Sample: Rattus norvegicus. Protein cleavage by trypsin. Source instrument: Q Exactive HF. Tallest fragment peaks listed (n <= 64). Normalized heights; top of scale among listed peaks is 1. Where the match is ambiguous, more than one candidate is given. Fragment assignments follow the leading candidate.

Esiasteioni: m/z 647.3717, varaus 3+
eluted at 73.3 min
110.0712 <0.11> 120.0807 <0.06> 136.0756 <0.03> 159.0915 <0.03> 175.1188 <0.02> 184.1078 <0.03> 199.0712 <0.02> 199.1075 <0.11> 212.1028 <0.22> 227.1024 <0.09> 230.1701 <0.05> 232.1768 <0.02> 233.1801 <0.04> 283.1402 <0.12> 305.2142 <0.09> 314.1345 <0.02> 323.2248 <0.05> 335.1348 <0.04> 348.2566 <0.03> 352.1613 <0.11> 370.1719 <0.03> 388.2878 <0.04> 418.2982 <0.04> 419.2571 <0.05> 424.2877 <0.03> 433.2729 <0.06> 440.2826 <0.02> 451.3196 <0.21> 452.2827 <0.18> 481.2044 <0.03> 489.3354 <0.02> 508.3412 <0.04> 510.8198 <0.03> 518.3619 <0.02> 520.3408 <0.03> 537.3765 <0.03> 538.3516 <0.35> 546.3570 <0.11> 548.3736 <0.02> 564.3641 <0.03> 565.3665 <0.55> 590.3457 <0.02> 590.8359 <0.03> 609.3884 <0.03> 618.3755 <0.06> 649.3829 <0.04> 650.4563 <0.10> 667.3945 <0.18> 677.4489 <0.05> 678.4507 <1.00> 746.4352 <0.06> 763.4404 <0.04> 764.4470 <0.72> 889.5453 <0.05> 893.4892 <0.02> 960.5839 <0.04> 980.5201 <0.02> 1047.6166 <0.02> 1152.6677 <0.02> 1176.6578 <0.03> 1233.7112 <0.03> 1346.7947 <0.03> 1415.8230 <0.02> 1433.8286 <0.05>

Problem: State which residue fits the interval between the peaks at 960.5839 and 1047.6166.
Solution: The observed gap, 87.0327, agrees with the residue mass of serine (S), 87.0320.

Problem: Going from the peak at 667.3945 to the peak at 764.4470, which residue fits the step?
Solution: The gap equals 97.0525 and corresponds to proline (P), which has a residue mass of 97.0528.

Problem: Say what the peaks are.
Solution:
* 120.0807 = immonium F
* 184.1078 = internal PN-CO
* 199.1075 = internal Q(+0.98)P-CO
* 212.1028 = internal PN
* 227.1024 = internal Q(+0.98)P
* 283.1402 = internal PNA
* 305.2142 = tag ion
* 314.1345 = internal SQ(+0.98)P
* 370.1719 = internal PNAS
* 424.2877 = a1
* 451.3196 = y1
* 452.2827 = b1
* 520.3408 = y2-H2O
* 537.3765 = a2
* 538.3516 = y2
* 565.3665 = b2
* 649.3829 = y3-H2O
* 650.4563 = a3
* 667.3945 = y3
* 678.4507 = b3
* 746.4352 = y4-H2O
* 764.4470 = y4
* 889.5453 = b5
* 893.4892 = y5
* 960.5839 = b6
* 980.5201 = y6
* 1047.6166 = b7
* 1176.6578 = b8

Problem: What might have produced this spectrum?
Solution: (+304.21)-FLIPNASQ(+0.98)PESK(+304.21) (0.99)